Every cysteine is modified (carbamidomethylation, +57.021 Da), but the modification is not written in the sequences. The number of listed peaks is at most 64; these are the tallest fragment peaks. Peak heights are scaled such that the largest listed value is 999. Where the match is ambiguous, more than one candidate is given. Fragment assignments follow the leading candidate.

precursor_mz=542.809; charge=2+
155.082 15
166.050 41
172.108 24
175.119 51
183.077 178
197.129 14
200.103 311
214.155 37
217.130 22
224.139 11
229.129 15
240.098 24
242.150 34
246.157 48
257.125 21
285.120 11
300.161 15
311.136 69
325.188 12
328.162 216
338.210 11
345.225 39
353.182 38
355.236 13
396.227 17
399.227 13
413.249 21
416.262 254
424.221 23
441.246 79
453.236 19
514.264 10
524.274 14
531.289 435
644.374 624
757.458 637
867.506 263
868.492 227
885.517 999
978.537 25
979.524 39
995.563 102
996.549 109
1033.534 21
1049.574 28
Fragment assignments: y1 (175.119), y2 (246.157), y3 (345.225), y4 (416.262), y5 (531.289), y6 (644.374), y7 (757.458), y8 (885.517), b2 (200.103), b3 (328.162), b4 (441.246), y2-NH3 (229.129), y5-NH3 (514.264), y8-H2O (867.506), y8-NH3 (868.492), y9-H2O (995.563), y9-NH3 (996.549), b2-NH3 (183.077), b3-NH3 (311.136), b4-NH3 (424.221), a2 (172.108), a4 (413.249), internal QL-CO (214.155), internal QL (242.150), internal QQ (257.125), internal QLI (355.236), internal IDAV (399.227)
Top candidate: AQQLIDAVAR
Posterior probability: 0.99
PTMs: none; Matched intensity: 93%; Backbone bonds with an ion: 8 of 9; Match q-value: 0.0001; Source protein: Ectonucleoside triphosphate diphosphohydrolase 5 isoform X1 (LOC113503203, A0A7E5WJK3)

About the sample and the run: Species in the dataset: Spodoptera frugiperda and Trichoplusia ni. The sample: strain: High Five; material: cells; extract: tryptic peptides, high pH reversed-phase prefractionated; method: MaxQuant Andromeda peak list, HCD FTMS. enzyme=trypsin. The software merged each recognised isotope cluster into one peak at charge 1.